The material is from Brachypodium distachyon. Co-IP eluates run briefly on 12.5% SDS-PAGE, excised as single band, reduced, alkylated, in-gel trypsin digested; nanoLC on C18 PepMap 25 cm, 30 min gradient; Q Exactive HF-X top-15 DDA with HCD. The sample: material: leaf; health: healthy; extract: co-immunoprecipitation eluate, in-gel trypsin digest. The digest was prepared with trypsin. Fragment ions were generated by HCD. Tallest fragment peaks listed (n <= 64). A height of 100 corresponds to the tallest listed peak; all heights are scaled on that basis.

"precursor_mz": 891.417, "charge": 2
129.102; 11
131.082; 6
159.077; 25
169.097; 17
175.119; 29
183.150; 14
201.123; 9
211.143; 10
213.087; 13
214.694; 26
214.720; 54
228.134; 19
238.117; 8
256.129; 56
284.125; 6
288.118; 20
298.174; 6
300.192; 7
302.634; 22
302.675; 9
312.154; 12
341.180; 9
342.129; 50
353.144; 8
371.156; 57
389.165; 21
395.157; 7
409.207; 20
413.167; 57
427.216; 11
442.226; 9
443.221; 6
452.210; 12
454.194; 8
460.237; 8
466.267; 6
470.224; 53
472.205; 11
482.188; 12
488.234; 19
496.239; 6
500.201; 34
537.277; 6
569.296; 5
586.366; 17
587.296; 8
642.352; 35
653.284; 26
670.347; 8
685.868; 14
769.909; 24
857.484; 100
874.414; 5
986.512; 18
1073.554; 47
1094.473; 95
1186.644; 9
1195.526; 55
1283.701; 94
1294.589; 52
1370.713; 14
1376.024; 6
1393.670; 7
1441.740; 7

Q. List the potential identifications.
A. SAETVVTPTGADGEYER (99%)

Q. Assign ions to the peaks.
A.
| m/z | ion |
|---|---|
| 131.082 | a2 |
| 159.077 | b2 |
| 175.119 | y1 |
| 238.117 | internal-PTG-H2O |
| 256.129 | internal-PTG |
| 288.118 | b3 |
| 298.174 | internal-VTP |
| 300.192 | internal-TVV |
| 371.156 | b4-H2O |
| 389.165 | b4 |
| 460.237 | a5 |
| 470.224 | b5-H2O |
| 488.234 | b5 |
| 569.296 | b6-H2O |
| 587.296 | b6 |
| 653.284 | y5 |
| 670.347 | b7-H2O |
| 1094.473 | y10 |
| 1195.526 | y11 |
| 1294.589 | y12 |
| 1393.670 | y13 |